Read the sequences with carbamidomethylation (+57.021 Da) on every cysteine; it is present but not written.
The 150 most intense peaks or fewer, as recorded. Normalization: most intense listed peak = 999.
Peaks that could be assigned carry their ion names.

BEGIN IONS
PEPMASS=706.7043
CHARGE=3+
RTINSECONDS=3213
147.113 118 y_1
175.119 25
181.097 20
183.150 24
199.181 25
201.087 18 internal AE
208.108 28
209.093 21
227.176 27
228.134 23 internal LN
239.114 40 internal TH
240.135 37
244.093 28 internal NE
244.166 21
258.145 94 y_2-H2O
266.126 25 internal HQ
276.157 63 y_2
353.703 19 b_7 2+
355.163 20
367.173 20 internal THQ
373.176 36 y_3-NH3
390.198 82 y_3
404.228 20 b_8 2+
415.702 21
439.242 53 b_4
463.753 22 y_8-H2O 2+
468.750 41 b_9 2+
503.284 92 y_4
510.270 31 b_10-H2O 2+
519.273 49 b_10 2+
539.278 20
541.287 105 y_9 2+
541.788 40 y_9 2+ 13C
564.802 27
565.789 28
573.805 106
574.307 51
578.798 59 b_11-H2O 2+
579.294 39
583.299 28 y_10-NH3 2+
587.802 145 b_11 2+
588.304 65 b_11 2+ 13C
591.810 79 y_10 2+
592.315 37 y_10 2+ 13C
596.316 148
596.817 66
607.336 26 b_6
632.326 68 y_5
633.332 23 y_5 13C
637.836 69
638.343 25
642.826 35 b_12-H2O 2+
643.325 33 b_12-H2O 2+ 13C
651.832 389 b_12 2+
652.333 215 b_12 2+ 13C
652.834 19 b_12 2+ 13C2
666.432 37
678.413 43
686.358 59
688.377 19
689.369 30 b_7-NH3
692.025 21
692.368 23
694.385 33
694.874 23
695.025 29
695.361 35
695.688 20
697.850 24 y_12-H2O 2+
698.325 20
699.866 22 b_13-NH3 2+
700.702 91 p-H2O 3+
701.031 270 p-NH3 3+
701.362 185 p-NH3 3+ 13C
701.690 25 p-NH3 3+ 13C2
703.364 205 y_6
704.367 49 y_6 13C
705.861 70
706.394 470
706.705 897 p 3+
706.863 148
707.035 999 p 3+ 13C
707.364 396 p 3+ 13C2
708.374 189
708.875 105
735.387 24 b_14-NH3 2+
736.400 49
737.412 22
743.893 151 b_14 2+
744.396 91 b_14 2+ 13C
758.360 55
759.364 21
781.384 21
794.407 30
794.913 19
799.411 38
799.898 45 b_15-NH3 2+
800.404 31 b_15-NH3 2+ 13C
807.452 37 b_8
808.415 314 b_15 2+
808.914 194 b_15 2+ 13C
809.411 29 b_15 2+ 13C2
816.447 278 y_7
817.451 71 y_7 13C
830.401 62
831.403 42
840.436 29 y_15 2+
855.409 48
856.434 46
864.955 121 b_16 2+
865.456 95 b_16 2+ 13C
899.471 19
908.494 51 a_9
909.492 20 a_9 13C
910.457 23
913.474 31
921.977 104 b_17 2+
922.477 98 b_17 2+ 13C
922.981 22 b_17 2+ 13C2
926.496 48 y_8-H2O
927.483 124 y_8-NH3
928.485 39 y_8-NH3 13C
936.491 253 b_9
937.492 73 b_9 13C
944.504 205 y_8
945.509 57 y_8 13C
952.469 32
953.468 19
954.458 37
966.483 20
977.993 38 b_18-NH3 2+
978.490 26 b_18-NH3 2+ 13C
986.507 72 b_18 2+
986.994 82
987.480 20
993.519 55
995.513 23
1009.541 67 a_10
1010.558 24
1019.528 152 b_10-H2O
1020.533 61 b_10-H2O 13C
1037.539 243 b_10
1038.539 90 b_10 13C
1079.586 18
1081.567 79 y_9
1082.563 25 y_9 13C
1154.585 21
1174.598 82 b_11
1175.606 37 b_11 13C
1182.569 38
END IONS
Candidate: PGQRPAVTETHQLAELNEK [0.99]
Elemental formula: C90H148N28O31; Intensity explained: 74%; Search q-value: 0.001; Protein: Serine/arginine repetitive matrix protein 2 (SRRM2, Q9UQ35); Residues: 112-130; Taxon: Homo sapiens; Measured neutral mass: 2117.091 Da

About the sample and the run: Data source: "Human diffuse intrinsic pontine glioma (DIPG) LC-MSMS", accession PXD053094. Sample source (organism): Homo sapiens. The sample: material: anti-Flag immunoprecipitate from whole-cell lysate; extract: Flag affinity pull-down, SDS-PAGE gel bands. Digested with trypsin. Acquisition details: instrument Q Exactive HF, fragmentation HCD.